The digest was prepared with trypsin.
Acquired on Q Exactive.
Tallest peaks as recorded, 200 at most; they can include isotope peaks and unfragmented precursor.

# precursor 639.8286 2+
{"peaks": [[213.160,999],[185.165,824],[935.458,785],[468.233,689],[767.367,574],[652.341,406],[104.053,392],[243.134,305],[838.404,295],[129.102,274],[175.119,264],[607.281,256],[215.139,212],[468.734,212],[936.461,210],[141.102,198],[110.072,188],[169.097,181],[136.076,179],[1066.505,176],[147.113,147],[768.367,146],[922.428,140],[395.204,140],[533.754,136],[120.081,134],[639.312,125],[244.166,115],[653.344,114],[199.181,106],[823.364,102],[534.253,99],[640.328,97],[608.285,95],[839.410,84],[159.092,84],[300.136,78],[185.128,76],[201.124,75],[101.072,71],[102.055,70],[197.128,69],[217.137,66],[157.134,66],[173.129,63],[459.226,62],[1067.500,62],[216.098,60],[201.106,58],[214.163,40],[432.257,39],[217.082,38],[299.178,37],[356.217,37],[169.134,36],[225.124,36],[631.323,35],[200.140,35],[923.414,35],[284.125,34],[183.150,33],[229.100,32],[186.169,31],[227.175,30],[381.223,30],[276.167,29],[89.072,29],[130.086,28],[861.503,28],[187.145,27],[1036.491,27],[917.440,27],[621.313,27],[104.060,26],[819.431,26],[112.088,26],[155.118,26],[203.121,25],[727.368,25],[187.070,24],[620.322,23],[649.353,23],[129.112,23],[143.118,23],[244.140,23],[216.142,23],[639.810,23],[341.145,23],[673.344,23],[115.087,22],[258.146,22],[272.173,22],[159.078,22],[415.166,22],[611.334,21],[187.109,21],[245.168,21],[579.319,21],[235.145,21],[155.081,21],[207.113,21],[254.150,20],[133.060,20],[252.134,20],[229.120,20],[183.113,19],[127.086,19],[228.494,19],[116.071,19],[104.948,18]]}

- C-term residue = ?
  Residue: arginine (R).

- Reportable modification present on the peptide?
  Modifications to report: none.

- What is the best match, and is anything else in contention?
  LVMPADGYGVTR - 0.99

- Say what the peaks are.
  213.160 -> b2, 185.165 -> a2, 935.458 -> y9, 468.233 -> y9++, 767.367 -> y7, 652.341 -> y6, 104.053 -> immonium M, 838.404 -> y8, 175.119 -> y1, 468.734 -> y9++ isotope, 936.461 -> y9 isotope, 141.102 -> int(PA-CO), 169.097 -> int(PA), 136.076 -> immonium Y, 1066.505 -> y10, 768.367 -> y7 isotope, 533.754 -> y10++, 653.344 -> y6 isotope, 534.253 -> y10++ isotope, 839.410 -> y8 isotope, 300.136 -> int(MPA), 201.124 -> int(VT), 173.129 -> int(VT-CO), 459.226 -> y9-H2O++, 1067.500 -> y10 isotope, 201.106 -> int(MP-CO), 214.163 -> b2 isotope, 432.257 -> y4, 284.125 -> int(PAD), 229.100 -> int(MP), 186.169 -> a2 isotope, 276.167 -> y2, 917.440 -> y9-H2O, 112.088 -> immonium R-NH3, 187.070 -> int(AD), 341.145 -> int(PADG), 258.146 -> int(GVT), 159.078 -> int(AD-CO), 415.166 -> int(MPAD), 183.113 -> int(VT-H2O)
Another precursor seems to contribute: ELIVTDPDGYR/2 at m/z 639.32, with 243.134 -> b2, 356.217 -> b3, 395.204 -> y3, 607.281 -> y5, 823.364 -> y7, 922.428 -> y8